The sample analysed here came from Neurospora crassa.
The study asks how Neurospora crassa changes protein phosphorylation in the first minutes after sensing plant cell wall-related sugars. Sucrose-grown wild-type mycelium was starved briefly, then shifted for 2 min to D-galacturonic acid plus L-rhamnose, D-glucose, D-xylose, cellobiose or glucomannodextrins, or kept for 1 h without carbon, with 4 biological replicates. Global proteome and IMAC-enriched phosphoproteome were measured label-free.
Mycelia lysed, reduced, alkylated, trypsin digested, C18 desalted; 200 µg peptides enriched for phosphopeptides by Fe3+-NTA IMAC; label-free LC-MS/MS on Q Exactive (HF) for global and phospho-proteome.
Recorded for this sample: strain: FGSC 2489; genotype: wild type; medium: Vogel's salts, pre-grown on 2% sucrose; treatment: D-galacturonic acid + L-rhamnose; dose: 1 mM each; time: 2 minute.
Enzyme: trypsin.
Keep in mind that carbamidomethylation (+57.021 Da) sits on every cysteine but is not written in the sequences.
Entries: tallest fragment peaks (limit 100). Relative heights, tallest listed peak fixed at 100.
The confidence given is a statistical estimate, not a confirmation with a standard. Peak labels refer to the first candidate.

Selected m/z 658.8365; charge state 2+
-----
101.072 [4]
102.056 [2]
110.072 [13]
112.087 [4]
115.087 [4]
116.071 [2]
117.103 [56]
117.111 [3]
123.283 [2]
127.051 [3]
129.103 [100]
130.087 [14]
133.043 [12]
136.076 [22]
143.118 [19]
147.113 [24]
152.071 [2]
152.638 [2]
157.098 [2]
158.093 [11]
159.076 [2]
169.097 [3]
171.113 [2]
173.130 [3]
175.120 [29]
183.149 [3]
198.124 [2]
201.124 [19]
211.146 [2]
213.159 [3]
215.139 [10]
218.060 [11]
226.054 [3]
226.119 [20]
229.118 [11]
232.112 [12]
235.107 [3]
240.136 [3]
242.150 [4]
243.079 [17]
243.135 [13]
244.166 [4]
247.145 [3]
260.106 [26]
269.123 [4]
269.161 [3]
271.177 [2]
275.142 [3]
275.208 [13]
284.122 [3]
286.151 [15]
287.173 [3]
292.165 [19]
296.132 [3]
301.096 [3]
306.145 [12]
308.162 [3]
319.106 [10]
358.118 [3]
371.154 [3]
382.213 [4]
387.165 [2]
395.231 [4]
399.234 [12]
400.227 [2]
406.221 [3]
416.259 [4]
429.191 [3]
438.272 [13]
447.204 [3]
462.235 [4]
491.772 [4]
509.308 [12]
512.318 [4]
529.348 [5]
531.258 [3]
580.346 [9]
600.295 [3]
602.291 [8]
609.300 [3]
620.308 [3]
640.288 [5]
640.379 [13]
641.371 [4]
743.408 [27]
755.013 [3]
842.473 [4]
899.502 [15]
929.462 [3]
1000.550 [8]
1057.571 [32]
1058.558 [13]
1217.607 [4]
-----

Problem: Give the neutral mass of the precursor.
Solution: With 1.00728 as the proton mass, (m/z − 1.00728) × 2 = 1315.658 Da.

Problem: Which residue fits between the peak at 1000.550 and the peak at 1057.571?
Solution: The residue mass of glycine (G) is 57.021, which matches the gap of 57.021.

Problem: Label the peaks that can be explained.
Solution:
* 129.103 = y1-H2O
* 1057.571 = y10
* 743.408 = y6
* 260.106 = b2
* 147.113 = y1
* 136.076 = imm Y
* 899.502 = y8
* 130.087 = y1-NH3
* 275.208 = y2
* 438.272 = y3
* 232.112 = a2
* 306.145 = internal YAA
* 509.308 = y4
* 133.043 = imm C(cam)
* 319.106 = internal CGT
* 580.346 = y5
* 1000.550 = y9
* 842.473 = y7
* 1217.607 = y11
* 491.772 = y9-H2O^2+
* 609.300 = y11^2+
* 301.096 = internal CGT-H2O
* 600.295 = y11-H2O^2+

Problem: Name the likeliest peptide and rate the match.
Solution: VCGTGVYAAYKK 99%

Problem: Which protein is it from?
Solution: CENP-V/GFA domain-containing protein (NCU04342, Q7RX34), residues 90 to 101.

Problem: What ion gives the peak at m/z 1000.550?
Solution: The peak at m/z 1000.550 is the ion y9, which here means the last 9 residues (TGVYAAYKK), charge 1+.

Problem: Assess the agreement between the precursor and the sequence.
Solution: Theoretical m/z 658.8370; mass error -0.8 ppm.

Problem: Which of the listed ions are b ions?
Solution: b2.